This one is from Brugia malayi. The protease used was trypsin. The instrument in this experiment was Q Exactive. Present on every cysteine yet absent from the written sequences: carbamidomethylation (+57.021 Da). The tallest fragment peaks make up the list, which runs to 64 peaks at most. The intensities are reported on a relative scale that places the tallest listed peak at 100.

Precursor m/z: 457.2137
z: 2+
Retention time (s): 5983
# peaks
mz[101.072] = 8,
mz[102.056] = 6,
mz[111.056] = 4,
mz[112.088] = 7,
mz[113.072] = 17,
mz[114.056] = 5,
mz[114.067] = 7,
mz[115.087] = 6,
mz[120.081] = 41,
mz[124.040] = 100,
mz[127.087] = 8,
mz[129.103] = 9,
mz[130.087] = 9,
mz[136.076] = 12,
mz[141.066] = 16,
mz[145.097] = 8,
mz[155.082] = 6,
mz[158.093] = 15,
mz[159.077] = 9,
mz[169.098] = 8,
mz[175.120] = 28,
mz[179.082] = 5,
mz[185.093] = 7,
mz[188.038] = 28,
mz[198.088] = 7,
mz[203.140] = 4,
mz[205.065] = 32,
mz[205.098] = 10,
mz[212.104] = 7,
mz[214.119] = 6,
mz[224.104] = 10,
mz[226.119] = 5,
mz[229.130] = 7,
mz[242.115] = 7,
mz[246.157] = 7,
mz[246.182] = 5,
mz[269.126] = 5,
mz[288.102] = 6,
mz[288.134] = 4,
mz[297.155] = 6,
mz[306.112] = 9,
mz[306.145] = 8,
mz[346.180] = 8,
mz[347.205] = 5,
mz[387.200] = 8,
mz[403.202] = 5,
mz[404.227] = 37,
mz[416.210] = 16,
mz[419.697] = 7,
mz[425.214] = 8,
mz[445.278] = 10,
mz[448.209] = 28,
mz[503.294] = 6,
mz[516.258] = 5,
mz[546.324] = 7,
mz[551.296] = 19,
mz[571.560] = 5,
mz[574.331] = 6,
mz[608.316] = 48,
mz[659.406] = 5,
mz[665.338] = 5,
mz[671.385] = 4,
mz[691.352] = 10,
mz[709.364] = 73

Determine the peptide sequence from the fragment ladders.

Neutral precursor mass: 912.413 Da, from m/z 457.2137 at charge 2+.

y ladder, starting at 19.018 for water plus a proton, read from the C-terminus:
y1 175.120: +156.102 = R
y2 246.157: +71.037 = A
y3 347.205: +101.048 = T
y4 404.227: +57.022 = G
y5 551.296: +147.069 = F
y6 608.316: +57.020 = G
y7 709.364: +101.048 = T
Mass difference, last y ion to MH+: 204.06 = a mass that would fit G + M(+15.99)

The b ions, taken from the N-terminus, build up from a proton (1.007):
b2 205.065: +204.058 = a mass that would fit G + M(+15.99)
b3 306.112: +101.047 = T

Together the steps give [204.058]TGFGTAR, with each open stretch written as its mass.

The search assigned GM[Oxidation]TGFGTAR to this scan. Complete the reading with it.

The gap of 204.058 is GM[Oxidation], calculated 204.057.
Its calculated mass is 912.412 Da, and the precursor gives 912.413.

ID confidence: confident
Peak assignments: 112.09 immonium R-NH3 | 120.08 immonium F | 141.07 b2-CH4SO | 158.09 y1-NH3 | 159.08 internal TG | 175.12 y1 | 205.07 b2 | 205.10 internal GF | 229.13 y2-NH3 | 242.12 b3-CH4SO | 246.16 y2 | 288.10 b3-H2O | 288.13 internal TGF-H2O | 306.11 b3 | 306.15 internal TGF | 346.18 y7-H2O 2+ | 347.21 y3 | 387.20 y4-NH3 | 404.23 y4 | 419.70 y8-H2O 2+ | 425.21 precursor-CH4SO 2+ | 448.21 precursor-H2O 2+ | 551.30 y5 | 608.32 y6 | 691.35 y7-H2O | 709.36 y7